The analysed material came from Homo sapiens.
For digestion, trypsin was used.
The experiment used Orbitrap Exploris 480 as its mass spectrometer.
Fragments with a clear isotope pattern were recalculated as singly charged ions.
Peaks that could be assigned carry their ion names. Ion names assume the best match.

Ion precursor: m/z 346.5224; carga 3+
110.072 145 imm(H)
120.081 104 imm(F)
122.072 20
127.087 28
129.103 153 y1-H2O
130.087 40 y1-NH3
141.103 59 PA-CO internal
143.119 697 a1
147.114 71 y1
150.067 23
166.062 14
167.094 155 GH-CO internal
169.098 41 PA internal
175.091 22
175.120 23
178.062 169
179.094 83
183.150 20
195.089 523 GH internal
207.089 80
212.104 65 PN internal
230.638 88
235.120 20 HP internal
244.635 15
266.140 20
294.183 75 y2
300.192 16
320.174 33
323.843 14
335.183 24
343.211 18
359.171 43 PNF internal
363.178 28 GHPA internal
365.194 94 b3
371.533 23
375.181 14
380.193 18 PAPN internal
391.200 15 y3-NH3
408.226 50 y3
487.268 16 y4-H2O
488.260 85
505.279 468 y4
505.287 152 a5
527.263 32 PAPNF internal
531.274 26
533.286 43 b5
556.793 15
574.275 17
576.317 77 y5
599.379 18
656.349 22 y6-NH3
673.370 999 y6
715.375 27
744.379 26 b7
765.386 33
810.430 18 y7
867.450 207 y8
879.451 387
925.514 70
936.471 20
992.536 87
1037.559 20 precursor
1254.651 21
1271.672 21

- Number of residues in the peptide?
  Number of residues: 9.

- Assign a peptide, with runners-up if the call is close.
  (+57.02)-IGHPAPNFK [85%]; something unlisted [15%]